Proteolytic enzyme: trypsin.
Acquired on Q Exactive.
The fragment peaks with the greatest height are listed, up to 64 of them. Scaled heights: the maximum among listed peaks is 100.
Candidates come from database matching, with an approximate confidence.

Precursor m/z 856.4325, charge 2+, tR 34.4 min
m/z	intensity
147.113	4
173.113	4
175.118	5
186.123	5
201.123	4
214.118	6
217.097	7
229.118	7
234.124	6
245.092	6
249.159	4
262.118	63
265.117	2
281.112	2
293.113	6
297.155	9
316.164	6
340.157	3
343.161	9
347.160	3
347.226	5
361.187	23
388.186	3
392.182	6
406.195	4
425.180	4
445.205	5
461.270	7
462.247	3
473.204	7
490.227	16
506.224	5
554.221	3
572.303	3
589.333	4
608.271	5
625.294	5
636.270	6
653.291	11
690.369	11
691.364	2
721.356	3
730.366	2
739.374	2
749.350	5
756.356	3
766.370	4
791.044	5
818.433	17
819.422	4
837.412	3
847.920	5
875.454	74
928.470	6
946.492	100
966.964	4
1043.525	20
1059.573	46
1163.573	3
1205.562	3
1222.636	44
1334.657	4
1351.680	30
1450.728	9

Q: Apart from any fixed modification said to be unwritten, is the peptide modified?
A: No reportable modification.

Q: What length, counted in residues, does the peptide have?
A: Residues: 16.

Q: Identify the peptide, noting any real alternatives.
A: FNVEYIAGGATQNSIK
How sure: very strong

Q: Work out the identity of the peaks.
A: 147.113 [y1], 347.226 [y3], 461.270 [y4], 589.333 [y5], 690.369 [y6], 818.433 [y8], 875.454 [y9], 946.492 [y10], 1059.573 [y11], 1222.636 [y12], 1351.680 [y13], 262.118 [b2], 361.187 [b3], 490.227 [b4], 653.291 [b5], 766.370 [b6], 837.412 [b7], 572.303 [y5-NH3], 928.470 [y10-H2O], 1334.657 [y13-NH3], 245.092 [b2-NH3], 473.204 [b4-NH3], 636.270 [b5-NH3], 749.350 [b6-NH3], 234.124 [a2], 625.294 [a5], 847.920 [prec-NH3++], 186.123 [internal NV-CO], 201.123 [internal SI], 214.118 [internal NV], 229.118 [internal VE], 265.117 [internal EY-CO], 293.113 [internal EY], 343.161 [internal NVE], 388.186 [internal EYI-H2O], 392.182 [internal VEY], 406.195 [internal EYI], 506.224 [internal NVEY]

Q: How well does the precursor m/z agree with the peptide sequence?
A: Calculation gives m/z 856.4361, hence an error of -4.2 ppm.